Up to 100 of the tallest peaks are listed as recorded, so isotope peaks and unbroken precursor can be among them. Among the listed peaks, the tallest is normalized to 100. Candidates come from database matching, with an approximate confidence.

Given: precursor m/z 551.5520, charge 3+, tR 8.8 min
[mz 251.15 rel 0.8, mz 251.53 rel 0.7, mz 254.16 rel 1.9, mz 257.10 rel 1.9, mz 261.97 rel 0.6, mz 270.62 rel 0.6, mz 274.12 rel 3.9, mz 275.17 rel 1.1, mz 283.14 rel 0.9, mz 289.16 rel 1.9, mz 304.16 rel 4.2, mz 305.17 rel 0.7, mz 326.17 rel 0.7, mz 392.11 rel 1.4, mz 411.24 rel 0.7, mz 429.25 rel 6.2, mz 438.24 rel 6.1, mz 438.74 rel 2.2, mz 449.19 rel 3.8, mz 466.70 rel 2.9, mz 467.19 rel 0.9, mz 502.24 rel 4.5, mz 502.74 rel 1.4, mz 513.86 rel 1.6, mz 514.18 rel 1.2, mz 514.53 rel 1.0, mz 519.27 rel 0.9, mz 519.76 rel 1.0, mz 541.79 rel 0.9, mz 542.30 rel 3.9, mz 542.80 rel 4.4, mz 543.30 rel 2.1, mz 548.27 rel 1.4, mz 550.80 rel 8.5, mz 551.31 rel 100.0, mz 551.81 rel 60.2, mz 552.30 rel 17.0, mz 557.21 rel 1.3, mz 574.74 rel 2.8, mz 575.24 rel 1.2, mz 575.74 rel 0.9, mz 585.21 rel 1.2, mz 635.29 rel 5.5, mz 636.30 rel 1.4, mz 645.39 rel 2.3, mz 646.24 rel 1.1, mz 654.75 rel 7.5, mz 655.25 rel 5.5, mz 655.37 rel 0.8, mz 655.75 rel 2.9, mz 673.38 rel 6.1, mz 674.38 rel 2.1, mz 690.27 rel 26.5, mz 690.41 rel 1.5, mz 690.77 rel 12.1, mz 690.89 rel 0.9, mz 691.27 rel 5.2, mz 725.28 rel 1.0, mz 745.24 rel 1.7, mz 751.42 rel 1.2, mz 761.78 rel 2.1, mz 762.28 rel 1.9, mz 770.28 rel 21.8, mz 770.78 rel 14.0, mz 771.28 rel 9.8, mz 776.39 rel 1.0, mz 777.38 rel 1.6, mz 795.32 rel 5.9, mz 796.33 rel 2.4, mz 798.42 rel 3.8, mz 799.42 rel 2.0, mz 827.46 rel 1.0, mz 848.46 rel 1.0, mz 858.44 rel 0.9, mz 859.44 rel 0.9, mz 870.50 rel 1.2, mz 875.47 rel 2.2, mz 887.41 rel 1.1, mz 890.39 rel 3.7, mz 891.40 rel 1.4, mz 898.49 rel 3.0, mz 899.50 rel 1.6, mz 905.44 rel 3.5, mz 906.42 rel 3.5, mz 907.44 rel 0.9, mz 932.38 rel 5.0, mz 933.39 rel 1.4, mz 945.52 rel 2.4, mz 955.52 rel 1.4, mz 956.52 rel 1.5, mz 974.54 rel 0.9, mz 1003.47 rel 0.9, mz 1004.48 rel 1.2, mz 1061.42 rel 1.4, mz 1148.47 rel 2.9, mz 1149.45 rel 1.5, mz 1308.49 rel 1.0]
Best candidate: IC[+57.0215]AC[+57.0215]SEHC[+57.0215]SVC[+57.0215]GGR
ID confidence: confident, 99%
Other contenders: none
Cleavages seen: 11 of 13 | Residues whose order the peaks leave open: G12-R14
Peak annotations: 289.16: y_3 +GGR | 449.19: y_4 +C[+57.0215] | 548.27: y_5 +V | 635.29: y_6 +S | 795.32: y_7 +C[+57.0215] | 932.38: y_8 +H | 466.70: y_8^2 | 1061.42: y_9 +E | 1148.47: y_10 +S | 574.74: y_10^2 | 1308.49: y_11 +C[+57.0215] | 654.75: y_11^2 | 690.27: y_12^2 +A | 770.28: y_13^2 +C[+57.0215] | 513.86: y_13^3 | 274.12: b_2 +IC[+57.0215] | 646.24: y_11-NH3^2 | 761.78: y_13-NH3^2 | 392.11: C[+57.0215]AC[+57.0215] internal | 575.24: y_10^2 M+1 | 636.30: y_6 M+1 | 655.25: y_11^2 M+1 | 655.75: y_11^2 M+2 | 690.77: y_12^2 M+1 | 691.27: y_12^2 M+2 | 762.28: y_13-NH3^2 M+1 | 770.78: y_13^2 M+1 | 771.28: y_13^2 M+2 | 796.33: y_7 M+1 | 933.39: y_8 M+1
Further peaks fit a co-eluting peptide: RPPPPGAPGAGK [z=2] - 254.16: b_2 | 275.17: y_3 | 429.25: y_5 | 673.38: b_7 | 827.46: b_9 | 848.46: y_10

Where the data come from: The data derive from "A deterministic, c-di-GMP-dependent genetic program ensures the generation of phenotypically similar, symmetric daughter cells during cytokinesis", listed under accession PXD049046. The sample material stems from Myxococcus xanthus. Sample details: material: cells; treatment: biotin 100 µM and cephalexin 35 µg/ml; time: 4 h; medium: 1% CTT liquid medium; extract: streptavidin enrichment of biotinylated proteins, on-bead tryptic digest. Peptides were produced with trypsin as the protease. Instrument: Orbitrap Exploris 480 (fragmentation by HCD).